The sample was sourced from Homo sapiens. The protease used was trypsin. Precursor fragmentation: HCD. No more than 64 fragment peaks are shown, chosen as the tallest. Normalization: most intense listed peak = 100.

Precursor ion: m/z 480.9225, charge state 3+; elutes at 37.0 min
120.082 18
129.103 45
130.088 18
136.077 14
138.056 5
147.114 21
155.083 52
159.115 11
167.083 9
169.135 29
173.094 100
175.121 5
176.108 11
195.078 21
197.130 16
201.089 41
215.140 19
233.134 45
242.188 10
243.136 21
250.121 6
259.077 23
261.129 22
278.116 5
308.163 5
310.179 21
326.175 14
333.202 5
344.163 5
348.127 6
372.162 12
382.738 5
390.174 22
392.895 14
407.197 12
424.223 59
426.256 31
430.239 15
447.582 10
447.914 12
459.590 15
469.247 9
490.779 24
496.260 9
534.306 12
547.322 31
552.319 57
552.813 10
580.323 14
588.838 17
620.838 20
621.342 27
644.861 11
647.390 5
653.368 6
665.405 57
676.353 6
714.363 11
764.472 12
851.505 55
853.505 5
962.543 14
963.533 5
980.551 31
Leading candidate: AEM(ox)LESVIKNYK
Reliability: very high
Calculated mass: 1439.7330 Da | Precursor error: +8.8 ppm | Matched intensity: 72% | Cleavages seen: 10 of 11 | Order taken from the database: A1-E2
Ion assignments:
120.082 18 (unassigned)
129.103 45 (y1-H2O)
130.088 18 (y1-NH3)
136.077 14 (immonium Y)
138.056 5 (unassigned)
147.114 21 (y1)
155.083 52 (unassigned)
159.115 11 (unassigned)
167.083 9 (unassigned)
169.135 29 (unassigned)
173.094 100 (a2)
175.121 5 (unassigned)
176.108 11 (unassigned)
195.078 21 (unassigned)
197.130 16 (unassigned)
201.089 41 (b2)
215.140 19 (int. LE-CO)
233.134 45 (int. M(ox)L-CO)
242.188 10 (int. IK)
243.136 21 (int. LE)
250.121 6 (int. NY-CO)
259.077 23 (unassigned)
261.129 22 (int. M(ox)L)
278.116 5 (int. NY)
308.163 5 (unassigned)
310.179 21 (y2)
326.175 14 (unassigned)
333.202 5 (y5(2+))
344.163 5 (unassigned)
348.127 6 (b3)
372.162 12 (int. EM(ox)L-H2O)
382.738 5 (y6(2+))
390.174 22 (int. EM(ox)L)
392.895 14 (unassigned)
407.197 12 (y3-NH3)
424.223 59 (y3)
426.256 31 (y7(2+))
430.239 15 (unassigned)
447.582 10 (unassigned)
447.914 12 (unassigned)
459.590 15 (parent-CH4SO(3+))
469.247 9 (unassigned)
490.779 24 (y8(2+))
496.260 9 (unassigned)
534.306 12 (y4-H2O)
547.322 31 (y9(2+))
552.319 57 (y4)
552.813 10 (unassigned)
580.323 14 (unassigned)
588.838 17 (y10-CH4SO(2+))
620.838 20 (y10(2+))
621.342 27 (y10(2+) M+1)
644.861 11 (unassigned)
647.390 5 (unassigned)
653.368 6 (unassigned)
665.405 57 (y5)
676.353 6 (y11-H2O(2+))
714.363 11 (unassigned)
764.472 12 (y6)
851.505 55 (y7)
853.505 5 (unassigned)
962.543 14 (y8-H2O)
963.533 5 (unassigned)
980.551 31 (y8)